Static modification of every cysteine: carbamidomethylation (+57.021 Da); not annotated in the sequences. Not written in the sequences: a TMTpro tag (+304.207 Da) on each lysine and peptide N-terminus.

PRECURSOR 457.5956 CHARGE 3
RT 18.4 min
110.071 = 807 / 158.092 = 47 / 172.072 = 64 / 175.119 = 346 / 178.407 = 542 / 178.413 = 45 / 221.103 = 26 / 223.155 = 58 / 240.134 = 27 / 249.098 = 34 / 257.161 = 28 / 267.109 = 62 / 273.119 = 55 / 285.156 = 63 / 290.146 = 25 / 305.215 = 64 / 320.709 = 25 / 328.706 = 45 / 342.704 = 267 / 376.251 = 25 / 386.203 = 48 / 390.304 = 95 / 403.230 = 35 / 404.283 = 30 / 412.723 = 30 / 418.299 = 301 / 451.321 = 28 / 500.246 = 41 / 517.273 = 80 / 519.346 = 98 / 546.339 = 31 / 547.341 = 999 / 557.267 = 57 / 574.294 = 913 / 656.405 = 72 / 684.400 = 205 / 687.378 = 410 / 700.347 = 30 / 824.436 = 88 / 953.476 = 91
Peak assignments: 175.119 -> y1, 290.146 -> y2, 403.230 -> y3, 517.273 -> y4, 574.294 -> y5, 687.378 -> y6, 824.436 -> y7, 412.723 -> y7^2+, 953.476 -> y8, 418.299 -> b1, 547.341 -> b2, 684.400 -> b3, 342.704 -> b3^2+, 158.092 -> y1-NH3, 273.119 -> y2-NH3, 386.203 -> y3-NH3, 500.246 -> y4-NH3, 557.267 -> y5-NH3, 390.304 -> a1, 519.346 -> a2, 656.405 -> a3, 172.072 -> int(GN), 249.098 -> int(EH-H2O), 267.109 -> int(EH), 285.156 -> int(IGN), 110.071 -> imm(H), 305.215 -> intact tag
Ranked matches:
1) IEHIGNLDR, 99%
Mods: only the fixed ones; Elemental formula: C53[13C]7H100N16[15N]2O18; Calculated monoisotopic mass: 1369.7639 Da; Error: +0.8 ppm; Matched intensity: 85%; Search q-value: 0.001; Observed mass: 1369.765 Da; Order taken from the database: none

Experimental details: Taxon: Homo sapiens. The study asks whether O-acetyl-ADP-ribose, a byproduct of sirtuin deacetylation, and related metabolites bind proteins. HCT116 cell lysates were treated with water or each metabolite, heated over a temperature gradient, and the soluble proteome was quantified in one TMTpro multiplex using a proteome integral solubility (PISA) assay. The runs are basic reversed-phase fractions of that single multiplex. Sample conditions: strain: HCT116; material: cell lysate; extract: soluble fraction after 48-58 °C heat gradient; multiplexed treatments: water control, O-acetyl-ADP-ribose, ADP-ribose, nicotinamide, NAD, AMP (1 mM each). The digestion used trypsin. Instrument: Orbitrap Fusion Lumos (fragmentation by HCD).